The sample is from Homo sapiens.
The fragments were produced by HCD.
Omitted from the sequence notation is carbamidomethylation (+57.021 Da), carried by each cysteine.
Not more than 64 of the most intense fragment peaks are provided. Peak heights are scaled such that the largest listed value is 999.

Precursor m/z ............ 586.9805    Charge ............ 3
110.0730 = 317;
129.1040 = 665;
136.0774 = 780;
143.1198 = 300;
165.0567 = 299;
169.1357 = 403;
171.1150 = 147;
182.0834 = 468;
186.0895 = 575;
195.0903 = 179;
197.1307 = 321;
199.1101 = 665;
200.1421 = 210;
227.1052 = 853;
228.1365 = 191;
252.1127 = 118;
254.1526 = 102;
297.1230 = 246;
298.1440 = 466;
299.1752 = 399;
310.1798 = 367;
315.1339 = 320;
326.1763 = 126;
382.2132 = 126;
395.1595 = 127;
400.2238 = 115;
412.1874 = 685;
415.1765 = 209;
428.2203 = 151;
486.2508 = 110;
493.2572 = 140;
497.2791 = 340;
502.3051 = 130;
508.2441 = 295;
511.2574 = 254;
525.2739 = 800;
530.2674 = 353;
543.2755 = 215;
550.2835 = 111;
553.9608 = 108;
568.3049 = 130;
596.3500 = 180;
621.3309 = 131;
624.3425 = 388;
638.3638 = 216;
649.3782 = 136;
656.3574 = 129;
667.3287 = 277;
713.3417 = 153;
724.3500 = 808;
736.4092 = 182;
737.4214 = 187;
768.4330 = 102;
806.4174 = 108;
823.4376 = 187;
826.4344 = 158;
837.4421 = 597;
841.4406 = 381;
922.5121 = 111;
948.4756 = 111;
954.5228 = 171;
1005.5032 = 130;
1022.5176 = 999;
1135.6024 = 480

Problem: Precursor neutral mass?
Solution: The calculation (m/z − 1.00728) × 3 returns 1757.920 Da.

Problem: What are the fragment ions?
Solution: imm. H (110.0730); imm. Y (136.0774); a2 (169.1357); y1 (182.0834); b2 (197.1307); int(GHG) (252.1127); int(EAN-H2O) (297.1230); int(PEA) (298.1440); int(ANI) (299.1752); y2 (310.1798); int(EAN) (315.1339); b3 (326.1763); int(PEAN) (412.1874); int(GHGY) (415.1765); int(EANI) (428.2203); int(HGYK) (486.2508); b5 (511.2574); int(PEANI) (525.2739); y4 (530.2674); y15+++ (553.9608); y10++ (568.3049); a6 (596.3500); b6 (624.3425); y5 (667.3287); y6 (724.3500); b7 (737.4214); y7 (837.4421); b9 (922.5121); y8-NH3 (948.4756); y9 (1022.5176); y10 (1135.6024)

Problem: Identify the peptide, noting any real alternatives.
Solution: VPEANILGQIGHGYKY
How sure: 99%
Other candidates: nothing close